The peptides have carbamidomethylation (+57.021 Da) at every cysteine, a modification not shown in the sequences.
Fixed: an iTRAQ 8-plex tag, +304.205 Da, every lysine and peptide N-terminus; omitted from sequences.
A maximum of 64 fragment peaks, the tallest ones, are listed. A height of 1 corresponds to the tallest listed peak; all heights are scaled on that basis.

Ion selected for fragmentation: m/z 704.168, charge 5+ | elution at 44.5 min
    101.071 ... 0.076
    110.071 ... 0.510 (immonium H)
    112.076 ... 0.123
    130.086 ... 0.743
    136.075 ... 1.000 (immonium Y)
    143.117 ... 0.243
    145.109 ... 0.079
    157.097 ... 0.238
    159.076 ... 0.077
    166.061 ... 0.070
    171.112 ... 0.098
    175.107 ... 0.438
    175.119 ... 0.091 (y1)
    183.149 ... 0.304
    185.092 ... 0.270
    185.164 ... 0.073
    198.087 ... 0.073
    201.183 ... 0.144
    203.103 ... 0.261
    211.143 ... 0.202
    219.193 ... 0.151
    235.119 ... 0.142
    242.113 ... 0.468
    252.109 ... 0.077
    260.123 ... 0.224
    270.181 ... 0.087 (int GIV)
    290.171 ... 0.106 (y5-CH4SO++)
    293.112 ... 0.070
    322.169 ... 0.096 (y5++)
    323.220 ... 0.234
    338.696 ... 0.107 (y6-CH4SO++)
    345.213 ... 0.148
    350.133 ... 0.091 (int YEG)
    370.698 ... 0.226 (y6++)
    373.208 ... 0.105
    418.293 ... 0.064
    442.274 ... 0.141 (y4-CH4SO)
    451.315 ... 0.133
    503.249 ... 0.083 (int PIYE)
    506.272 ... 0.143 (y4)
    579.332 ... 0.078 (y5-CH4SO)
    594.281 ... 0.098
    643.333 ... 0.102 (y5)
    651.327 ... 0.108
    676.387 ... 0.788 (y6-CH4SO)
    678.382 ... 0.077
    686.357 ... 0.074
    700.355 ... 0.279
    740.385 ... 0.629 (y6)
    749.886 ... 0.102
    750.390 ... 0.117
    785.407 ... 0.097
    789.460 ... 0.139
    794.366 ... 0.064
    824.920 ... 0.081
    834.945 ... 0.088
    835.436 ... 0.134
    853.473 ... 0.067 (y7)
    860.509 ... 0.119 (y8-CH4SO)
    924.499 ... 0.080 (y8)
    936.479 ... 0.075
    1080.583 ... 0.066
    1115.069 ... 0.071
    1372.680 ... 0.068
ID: TTGIVLDSGDGVTHNVPIYEGYALPHAIM(ox)R
How sure: 60%

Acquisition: Proteolytic enzyme: trypsin. Source instrument: Q Exactive.